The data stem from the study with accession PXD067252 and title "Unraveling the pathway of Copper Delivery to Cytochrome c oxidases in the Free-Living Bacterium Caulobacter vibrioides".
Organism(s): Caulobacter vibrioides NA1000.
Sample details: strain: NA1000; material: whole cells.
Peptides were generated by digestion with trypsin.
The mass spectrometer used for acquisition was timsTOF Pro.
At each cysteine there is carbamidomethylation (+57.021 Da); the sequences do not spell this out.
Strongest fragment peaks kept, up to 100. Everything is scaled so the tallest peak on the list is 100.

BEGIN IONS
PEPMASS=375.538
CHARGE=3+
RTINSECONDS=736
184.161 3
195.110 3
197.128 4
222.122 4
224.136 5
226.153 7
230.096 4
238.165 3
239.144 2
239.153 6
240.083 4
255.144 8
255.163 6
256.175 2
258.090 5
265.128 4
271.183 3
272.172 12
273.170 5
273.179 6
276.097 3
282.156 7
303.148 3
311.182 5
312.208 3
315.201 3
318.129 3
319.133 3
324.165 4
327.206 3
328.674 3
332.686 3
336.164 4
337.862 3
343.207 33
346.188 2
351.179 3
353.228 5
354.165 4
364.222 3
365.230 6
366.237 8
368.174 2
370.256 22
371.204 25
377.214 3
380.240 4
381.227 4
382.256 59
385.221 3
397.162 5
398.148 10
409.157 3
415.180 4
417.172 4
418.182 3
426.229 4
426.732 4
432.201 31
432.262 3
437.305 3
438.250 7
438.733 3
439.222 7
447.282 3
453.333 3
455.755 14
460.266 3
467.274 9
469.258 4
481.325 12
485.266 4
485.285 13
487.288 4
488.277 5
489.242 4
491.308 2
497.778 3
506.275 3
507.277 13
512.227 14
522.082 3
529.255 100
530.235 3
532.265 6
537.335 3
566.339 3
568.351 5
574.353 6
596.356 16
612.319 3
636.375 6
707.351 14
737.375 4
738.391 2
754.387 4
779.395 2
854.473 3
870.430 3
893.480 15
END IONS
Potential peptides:
1) DVRPKPCPR, probability 99%
PTMs: only the fixed ones
Molecular formula: C47H81N17O13S
Calculated monoisotopic mass: 1123.5920 Da
Source protein: Stalk cross-band protein StpB (stpB, A0A0H3CAY8)
Position in protein: 59-67
Taxon: Caulobacter vibrioides
Measured neutral mass: 1123.592 Da
Marked peaks: 255.14 [y(2)-NH3] | 265.13 [y(4)²⁺] | 272.17 [y(2)] | 343.21 [a(3)] | 353.23 [internal VRP] | 371.20 [b(3)] | 382.26 [internal RPK] | 415.18 [y(3)-NH3] | 432.20 [y(3)] | 455.76 [y(7)²⁺] | 481.33 [internal VRPK] | 512.23 [y(4)-NH3] | 529.26 [y(4)] | 596.36 [b(5)] | 737.38 [y(6)-NH3] | 893.48 [y(7)-NH3]